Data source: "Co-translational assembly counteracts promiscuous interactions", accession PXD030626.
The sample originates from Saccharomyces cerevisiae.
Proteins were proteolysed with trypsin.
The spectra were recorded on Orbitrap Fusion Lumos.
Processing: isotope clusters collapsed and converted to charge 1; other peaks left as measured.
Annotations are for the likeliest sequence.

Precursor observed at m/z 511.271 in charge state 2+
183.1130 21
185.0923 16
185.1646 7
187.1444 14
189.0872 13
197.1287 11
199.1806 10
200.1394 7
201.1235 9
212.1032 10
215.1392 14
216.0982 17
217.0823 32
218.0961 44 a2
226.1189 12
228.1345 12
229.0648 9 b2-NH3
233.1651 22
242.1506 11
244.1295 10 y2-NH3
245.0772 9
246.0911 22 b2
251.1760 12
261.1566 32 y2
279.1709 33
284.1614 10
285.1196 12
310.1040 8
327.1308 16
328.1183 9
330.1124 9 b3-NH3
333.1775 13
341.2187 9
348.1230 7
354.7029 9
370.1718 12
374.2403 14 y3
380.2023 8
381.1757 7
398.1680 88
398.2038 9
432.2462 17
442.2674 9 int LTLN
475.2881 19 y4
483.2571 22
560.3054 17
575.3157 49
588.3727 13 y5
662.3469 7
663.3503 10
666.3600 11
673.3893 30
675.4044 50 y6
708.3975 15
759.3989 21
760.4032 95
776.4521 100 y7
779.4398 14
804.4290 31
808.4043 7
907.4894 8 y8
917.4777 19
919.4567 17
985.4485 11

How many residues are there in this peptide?
Length: 9 residues.

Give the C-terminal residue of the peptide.
K, that is, lysine.

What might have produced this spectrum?
NMTSLTLNK
Match confidence: very strong, 99%

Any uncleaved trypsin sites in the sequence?
The peptide contains none.

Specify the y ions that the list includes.
y2, y3, y4, y5, y6, y7 and y8.

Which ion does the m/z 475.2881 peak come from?
m/z 475.2881 = y4; the last 4 residues (TLNK), charge 1+.

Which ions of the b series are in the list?
b2.